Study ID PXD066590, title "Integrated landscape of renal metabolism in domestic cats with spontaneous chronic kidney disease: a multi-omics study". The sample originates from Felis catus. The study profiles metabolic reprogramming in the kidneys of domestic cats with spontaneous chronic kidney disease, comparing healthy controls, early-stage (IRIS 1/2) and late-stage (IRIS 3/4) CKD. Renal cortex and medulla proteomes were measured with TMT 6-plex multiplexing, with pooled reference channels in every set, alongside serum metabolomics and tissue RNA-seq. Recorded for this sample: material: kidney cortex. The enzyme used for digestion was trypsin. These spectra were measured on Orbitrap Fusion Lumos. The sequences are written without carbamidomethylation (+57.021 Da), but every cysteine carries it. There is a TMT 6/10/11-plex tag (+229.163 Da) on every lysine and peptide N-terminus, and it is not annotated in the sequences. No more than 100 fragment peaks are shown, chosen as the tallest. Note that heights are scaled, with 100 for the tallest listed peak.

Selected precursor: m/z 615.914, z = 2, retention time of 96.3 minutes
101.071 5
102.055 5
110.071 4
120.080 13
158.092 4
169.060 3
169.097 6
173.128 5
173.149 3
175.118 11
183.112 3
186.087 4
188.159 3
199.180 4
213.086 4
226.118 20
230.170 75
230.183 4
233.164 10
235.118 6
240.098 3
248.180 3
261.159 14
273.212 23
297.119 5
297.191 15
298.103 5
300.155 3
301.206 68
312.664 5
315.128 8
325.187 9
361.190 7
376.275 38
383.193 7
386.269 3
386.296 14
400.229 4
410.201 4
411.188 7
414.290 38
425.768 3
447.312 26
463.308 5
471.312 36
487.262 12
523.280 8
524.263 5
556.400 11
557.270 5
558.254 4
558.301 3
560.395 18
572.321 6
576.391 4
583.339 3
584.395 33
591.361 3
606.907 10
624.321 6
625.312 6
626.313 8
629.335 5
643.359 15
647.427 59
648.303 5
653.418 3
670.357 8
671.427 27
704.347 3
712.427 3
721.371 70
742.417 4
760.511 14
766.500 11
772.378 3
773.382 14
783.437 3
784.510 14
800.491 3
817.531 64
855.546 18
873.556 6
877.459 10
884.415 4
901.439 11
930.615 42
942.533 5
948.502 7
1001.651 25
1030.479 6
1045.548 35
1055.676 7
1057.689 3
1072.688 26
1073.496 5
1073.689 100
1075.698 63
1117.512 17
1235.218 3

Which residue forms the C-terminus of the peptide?
Lysine, written K.

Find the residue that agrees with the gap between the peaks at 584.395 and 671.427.
Delta = 87.032; match: serine (S) (residue mass 87.032).

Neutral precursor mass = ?
With 1.00728 as the proton mass, (m/z − 1.00728) × 2 = 1229.813 Da.

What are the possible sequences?
AIGISLAK
Confidence: high

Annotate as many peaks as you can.
376.275 [y_1 +K] | 447.312 [y_2 +A] | 560.395 [y_3 +L] | 647.427 [y_4 +S] | 760.511 [y_5 +I] | 817.531 [y_6 +G] | 930.615 [y_7 +I] | 301.206 [b_1 +A] | 414.290 [b_2 +I] | 471.312 [b_3 +G] | 584.395 [b_4 +I] | 671.427 [b_5 +S] | 784.510 [b_6 +L] | 855.546 [b_7 +A] | 653.418 [b_5-H2O] | 766.500 [b_6-H2O] | 273.212 [a_1] | 386.296 [a_2] | 556.400 [a_4] | 606.907 [prec-H2O^2] | 230.170 [cleaved tag]

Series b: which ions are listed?
b1, b2, b3, b4, b5, b6 and b7.